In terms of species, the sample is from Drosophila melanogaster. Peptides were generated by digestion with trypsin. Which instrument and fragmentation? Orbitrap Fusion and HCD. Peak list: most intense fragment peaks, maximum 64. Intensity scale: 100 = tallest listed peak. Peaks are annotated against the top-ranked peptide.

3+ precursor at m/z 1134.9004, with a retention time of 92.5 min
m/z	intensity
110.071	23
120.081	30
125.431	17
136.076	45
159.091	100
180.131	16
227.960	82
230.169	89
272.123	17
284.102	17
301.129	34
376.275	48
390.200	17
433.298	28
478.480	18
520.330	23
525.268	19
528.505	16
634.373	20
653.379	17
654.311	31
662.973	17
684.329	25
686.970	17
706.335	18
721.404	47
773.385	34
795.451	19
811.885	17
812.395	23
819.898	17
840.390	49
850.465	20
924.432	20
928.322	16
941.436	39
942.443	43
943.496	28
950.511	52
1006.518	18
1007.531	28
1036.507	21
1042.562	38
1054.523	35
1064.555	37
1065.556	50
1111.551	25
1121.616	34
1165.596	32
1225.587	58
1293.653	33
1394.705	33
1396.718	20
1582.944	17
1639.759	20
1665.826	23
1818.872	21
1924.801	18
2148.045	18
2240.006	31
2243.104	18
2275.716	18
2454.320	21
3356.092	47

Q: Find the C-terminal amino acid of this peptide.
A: Lysine (K)

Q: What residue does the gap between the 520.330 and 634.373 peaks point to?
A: The step is 114.043; asparagine (N) has residue mass 114.043 and matches it.

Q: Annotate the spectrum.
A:
| m/z | ion |
|---|---|
| 376.275 | y1 |
| 433.298 | y2 |
| 520.330 | y3 |
| 634.373 | y4 |
| 721.404 | y5 |
| 950.511 | y7 |
| 1007.531 | y8 |
| 1064.555 | y9 |
| 1165.596 | y10 |
| 1293.653 | y12 |
| 1394.705 | y13 |
| 1665.826 | y16 |
| 390.200 | b1 |
| 654.311 | b3 |
| 840.390 | b4 |
| 941.436 | b5 |
| 1054.523 | b6 |
| 1111.551 | b7 |
| 1225.587 | b8 |
| 180.131 | y1-NH3++ |
| 1036.507 | b6-H2O |
| 525.268 | a2 |
| 812.395 | a4 |
| 272.123 | int(VGD) |
| 301.129 | int(NW) |
| 136.076 | Imm-Y |
| 159.091 | Imm-W |
| 230.169 | cleaved tag |
| 942.443 | b5 M+1 |

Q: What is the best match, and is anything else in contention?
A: [TMT6plex]-C[Carbamidomethyl]YTWTLGNWNLVGDVTGATGGTQSNSGK[TMT6plex] (99%)

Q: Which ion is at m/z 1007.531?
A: Assignment for m/z 1007.531: y8, i.e. the last 8 residues (GTQSNSGK), charge 1+.

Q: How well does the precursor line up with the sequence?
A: The error is +2.3 ppm, given a calculated m/z of 1134.8978.

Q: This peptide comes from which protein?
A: Phospholipase A2 activating protein homolog (Plap, Q9GUB1), residues 371 to 398.